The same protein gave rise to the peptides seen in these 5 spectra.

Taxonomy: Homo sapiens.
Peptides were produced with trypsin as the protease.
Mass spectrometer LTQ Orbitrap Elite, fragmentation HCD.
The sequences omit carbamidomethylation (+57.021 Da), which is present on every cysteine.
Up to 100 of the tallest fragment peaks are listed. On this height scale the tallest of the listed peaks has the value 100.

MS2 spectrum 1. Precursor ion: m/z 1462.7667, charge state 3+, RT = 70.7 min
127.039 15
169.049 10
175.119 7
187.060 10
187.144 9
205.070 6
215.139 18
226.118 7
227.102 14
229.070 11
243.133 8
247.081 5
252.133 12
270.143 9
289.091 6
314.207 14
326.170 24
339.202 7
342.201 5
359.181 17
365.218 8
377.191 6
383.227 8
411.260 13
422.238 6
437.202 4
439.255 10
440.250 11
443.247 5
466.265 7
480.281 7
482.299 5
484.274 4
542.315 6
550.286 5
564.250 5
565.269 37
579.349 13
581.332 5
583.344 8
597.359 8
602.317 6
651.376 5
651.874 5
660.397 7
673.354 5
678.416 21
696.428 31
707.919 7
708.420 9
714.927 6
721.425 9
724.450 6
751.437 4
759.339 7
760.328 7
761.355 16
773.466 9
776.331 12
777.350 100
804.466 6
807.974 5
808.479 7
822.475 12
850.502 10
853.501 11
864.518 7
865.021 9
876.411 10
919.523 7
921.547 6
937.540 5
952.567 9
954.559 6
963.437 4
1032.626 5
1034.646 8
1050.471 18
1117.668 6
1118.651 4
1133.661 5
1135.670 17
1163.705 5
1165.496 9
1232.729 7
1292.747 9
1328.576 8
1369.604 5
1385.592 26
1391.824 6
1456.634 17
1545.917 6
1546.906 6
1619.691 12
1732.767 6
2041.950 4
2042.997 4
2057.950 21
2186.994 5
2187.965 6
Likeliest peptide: TIVPATLPQLTPTLVSLLEVIEPEVLYAGYDSSVPDSTW(+15.99)R
Match confidence: fairly confident
Could also be: none
Annotation: [(175.12, "y1"), (187.14, "a2"), (215.14, "b2"), (226.12, "int PQ"), (227.10, "int EP"), (243.13, "int LE"), (252.13, "int PAT-H2O"), (270.14, "int PAT"), (314.21, "b3"), (326.17, "int PEV"), (339.20, "int LPQ"), (342.20, "int LEV"), (359.18, "y2-H2O"), (377.19, "y2"), (383.23, "int PATL"), (411.26, "b4"), (439.26, "int VIEP"), (440.25, "int TLPQ"), (443.25, "int SLLE"), (480.28, "int PATLP"), (482.30, "b5"), (565.27, "y4"), (583.34, "b6"), (602.32, "int PEVLY"), (673.35, "int PEVLYA"), (678.42, "b7-H2O"), (696.43, "b7"), (759.34, "y6-H2O"), (760.33, "y6-NH3"), (777.35, "y6"), (876.41, "y7"), (921.55, "b9"), (963.44, "y8"), (1050.47, "y9"), (1117.67, "b11-H2O"), (1118.65, "b11-NH3"), (1135.67, "b11"), (1165.50, "y10"), (1232.73, "b12"), (1328.58, "y11"), (1385.59, "y12"), (1456.63, "y13"), (1545.92, "b15"), (1619.69, "y14"), (1732.77, "y15"), (2057.95, "y18"), (2186.99, "y19")]

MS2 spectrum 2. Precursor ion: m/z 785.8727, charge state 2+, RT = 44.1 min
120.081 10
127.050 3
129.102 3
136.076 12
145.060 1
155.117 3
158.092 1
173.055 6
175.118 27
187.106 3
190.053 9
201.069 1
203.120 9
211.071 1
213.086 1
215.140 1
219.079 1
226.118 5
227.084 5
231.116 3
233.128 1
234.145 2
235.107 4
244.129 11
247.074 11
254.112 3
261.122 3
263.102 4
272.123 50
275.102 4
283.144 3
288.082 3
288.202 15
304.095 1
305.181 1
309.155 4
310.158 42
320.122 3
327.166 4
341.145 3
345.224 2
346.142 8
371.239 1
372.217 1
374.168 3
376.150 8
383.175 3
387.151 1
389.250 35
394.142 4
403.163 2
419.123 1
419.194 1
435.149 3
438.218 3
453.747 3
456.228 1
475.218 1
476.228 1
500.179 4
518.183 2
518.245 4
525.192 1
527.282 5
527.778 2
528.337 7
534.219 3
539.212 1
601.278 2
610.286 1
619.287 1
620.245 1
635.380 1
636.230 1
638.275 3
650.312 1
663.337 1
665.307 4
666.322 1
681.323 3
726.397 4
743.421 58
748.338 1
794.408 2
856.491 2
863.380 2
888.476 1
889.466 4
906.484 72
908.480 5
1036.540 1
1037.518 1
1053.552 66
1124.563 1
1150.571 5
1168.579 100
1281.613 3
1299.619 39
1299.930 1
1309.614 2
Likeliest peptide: GDVMDFYK(+226.08)TLR
Match confidence: fairly confident
Could also be: none
Annotation: [(120.08, "imm. F"), (136.08, "imm. Y"), (145.06, "a2"), (158.09, "y1-NH3"), (173.06, "b2"), (175.12, "y1"), (203.12, "int VM-CO"), (215.14, "int TL"), (219.08, "int MD-CO"), (231.12, "int VM"), (235.11, "int DF-CO"), (244.13, "a3"), (247.07, "int MD"), (254.11, "b3-H2O"), (263.10, "int DF"), (272.12, "b3"), (288.20, "y2"), (346.14, "int DVM"), (371.24, "y3-H2O"), (389.25, "y3"), (394.14, "int MDF"), (403.16, "b4"), (438.22, "int K(+226.08)T-H2O"), (453.75, "y5^2+"), (456.23, "int K(+226.08)T"), (500.18, "b5-H2O"), (518.25, "int YK(+226.08)"), (527.28, "y6^2+"), (601.28, "int YK(+226.08)T-H2O"), (619.29, "int YK(+226.08)T"), (650.31, "y8^2+"), (665.31, "int FYK(+226.08)"), (726.40, "y4-NH3"), (743.42, "y4"), (888.48, "y5-H2O"), (889.47, "y5-NH3"), (906.48, "y5"), (1053.55, "y6"), (1150.57, "y7-H2O"), (1168.58, "y7"), (1281.61, "y8-H2O"), (1299.62, "y8")]

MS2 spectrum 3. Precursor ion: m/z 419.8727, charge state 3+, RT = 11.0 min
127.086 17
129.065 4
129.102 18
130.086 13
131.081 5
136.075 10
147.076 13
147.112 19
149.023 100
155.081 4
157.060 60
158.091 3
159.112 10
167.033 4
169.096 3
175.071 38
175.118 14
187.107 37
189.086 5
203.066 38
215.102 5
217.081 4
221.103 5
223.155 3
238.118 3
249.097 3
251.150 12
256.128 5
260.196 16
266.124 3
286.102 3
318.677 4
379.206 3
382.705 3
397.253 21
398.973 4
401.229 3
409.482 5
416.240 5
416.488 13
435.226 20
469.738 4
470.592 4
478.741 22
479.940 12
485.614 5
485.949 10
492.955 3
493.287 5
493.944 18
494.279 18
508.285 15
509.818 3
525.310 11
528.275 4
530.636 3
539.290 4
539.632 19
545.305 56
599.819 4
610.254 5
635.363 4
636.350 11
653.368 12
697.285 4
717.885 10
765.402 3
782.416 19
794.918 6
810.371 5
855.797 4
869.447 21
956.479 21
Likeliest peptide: SDVSSEQQHLK
Match confidence: confident
Could also be: none
Annotation: [(129.10, "y1-H2O"), (130.09, "y1-NH3"), (147.11, "y1"), (175.07, "a2"), (203.07, "b2"), (260.20, "y2"), (318.68, "y5-NH3^2+"), (379.21, "int QHL"), (382.71, "y6-H2O^2+"), (397.25, "y3"), (435.23, "y7^2+"), (469.74, "y8-H2O^2+"), (478.74, "y8^2+"), (508.29, "y4-NH3"), (525.31, "y4"), (528.28, "y9^2+"), (636.35, "y5-NH3"), (653.37, "y5"), (782.42, "y6"), (869.45, "y7"), (956.48, "y8")]

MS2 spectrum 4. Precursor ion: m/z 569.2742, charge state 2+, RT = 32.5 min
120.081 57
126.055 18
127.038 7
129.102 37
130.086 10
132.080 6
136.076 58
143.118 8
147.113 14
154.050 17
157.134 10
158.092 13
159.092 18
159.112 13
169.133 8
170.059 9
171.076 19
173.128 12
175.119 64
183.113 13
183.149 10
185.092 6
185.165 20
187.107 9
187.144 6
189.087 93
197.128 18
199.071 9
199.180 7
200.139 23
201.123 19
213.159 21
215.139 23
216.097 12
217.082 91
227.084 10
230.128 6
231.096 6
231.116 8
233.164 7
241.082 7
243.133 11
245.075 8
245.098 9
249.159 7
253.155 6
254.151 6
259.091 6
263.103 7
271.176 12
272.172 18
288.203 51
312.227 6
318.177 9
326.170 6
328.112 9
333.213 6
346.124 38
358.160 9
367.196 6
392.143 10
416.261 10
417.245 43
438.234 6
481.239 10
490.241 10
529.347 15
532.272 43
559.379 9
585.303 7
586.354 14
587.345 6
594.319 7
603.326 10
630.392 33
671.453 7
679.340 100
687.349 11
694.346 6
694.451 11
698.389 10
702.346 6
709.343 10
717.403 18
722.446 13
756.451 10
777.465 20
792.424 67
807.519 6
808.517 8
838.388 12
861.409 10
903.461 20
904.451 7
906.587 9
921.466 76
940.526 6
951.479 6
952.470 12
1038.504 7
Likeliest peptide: SQ(+0.98)ELFDEIR
Match confidence: confident
Could also be: none
Annotation: [(120.08, "imm. F"), (158.09, "y1-NH3"), (175.12, "y1"), (189.09, "a2"), (199.07, "b2-H2O"), (215.14, "int EL-CO"), (217.08, "b2"), (231.10, "int Q(+0.98)E-CO"), (241.08, "int Q(+0.98)E-H2O"), (243.13, "int EL"), (245.08, "int DE"), (259.09, "int Q(+0.98)E"), (263.10, "int FD"), (271.18, "y2-NH3"), (288.20, "y2"), (328.11, "b3-H2O"), (346.12, "b3"), (358.16, "int DEI"), (392.14, "int FDE"), (417.25, "y3"), (532.27, "y4"), (679.34, "y5"), (792.42, "y6"), (903.46, "y7-H2O"), (921.47, "y7")]

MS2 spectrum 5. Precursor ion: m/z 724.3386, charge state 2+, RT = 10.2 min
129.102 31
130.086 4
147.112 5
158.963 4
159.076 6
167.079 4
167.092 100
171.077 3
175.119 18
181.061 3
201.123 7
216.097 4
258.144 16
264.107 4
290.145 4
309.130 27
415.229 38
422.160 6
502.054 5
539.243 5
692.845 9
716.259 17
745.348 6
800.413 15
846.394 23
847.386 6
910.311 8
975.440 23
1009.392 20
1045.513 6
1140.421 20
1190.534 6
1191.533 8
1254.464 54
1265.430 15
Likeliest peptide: TGVSQETSENPGNK
Match confidence: confident
Could also be: none
Annotation: [(129.10, "y1-H2O"), (130.09, "y1-NH3"), (147.11, "y1"), (159.08, "b2"), (258.14, "b3"), (415.23, "y4"), (745.35, "y7"), (846.39, "y8"), (975.44, "y9"), (1190.53, "y11"), (1191.53, "y11 isotope")]

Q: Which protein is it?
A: Glucocorticoid receptor (NR3C1, P04150).

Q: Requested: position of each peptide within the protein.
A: GDVMDFYKTLR (24-34), SDVSSEQQHLK (161-171), TGVSQETSENPGNK (505-518), TIVPATLPQLTPTLVSLLEVIEPEVLYAGYDSSVPDSTWR (519-558), SQELFDEIR (682-690).

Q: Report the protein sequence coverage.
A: The peptides include 85 of the 777 residues of the protein (11%).